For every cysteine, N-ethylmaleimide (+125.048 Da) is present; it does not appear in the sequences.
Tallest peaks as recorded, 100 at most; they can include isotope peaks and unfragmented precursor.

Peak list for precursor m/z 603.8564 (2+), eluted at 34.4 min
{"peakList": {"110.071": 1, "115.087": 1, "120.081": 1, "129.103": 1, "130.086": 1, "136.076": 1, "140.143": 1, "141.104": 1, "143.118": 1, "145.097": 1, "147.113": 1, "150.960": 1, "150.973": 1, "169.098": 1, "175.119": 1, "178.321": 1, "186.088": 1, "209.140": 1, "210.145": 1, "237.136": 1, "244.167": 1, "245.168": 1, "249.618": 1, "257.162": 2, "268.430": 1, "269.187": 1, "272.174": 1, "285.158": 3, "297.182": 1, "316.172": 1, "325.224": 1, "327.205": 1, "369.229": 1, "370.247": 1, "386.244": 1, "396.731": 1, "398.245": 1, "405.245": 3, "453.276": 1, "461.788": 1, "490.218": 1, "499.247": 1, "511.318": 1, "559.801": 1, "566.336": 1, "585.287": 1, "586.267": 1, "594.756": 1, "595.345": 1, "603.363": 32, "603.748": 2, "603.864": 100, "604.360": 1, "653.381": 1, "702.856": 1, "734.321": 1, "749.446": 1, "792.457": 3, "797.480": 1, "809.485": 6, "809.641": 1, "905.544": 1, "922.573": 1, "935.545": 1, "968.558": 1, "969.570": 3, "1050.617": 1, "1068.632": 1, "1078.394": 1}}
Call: AGGVLPAVNRPR - high, 99%
Modifications: none
Formula: C52H91N19O14
Calculated mass: 1205.6993 Da
Matched intensity: 70%
Bonds covered: 6 of 11
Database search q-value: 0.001
Order not shown by the fragments: A1-G3, P6-A7, V8-R10
Annotation:
141.10: int(PA-CO)
169.10: int(PA)
175.12: y(1)
186.09: b(3)
257.16: a(4)
272.17: y(2)
285.16: b(4)
327.21: int(GGVL)
370.25: a(5)
396.73: y(7)-NH3++
398.25: b(5)
405.25: y(7)++
453.28: y(8)-NH3++
461.79: y(8)++
511.32: y(9)++
566.34: b(7)
595.35: prec-NH3++
603.86: prec++
604.36: prec++ M+1
792.46: y(7)-NH3
809.49: y(7)
905.54: y(8)-NH3
922.57: y(8)
935.55: b(10)

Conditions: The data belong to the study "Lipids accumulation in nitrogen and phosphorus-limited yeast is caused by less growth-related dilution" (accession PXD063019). Organisms in this study: Yarrowia lipolytica and Rhodotorula toruloides. Sample details: strain: IFO0880; material: cells; method: label-free data-dependent acquisition, Orbitrap Fusion Lumos. Digested with trypsin. For these spectra the fragmentation method was HCD.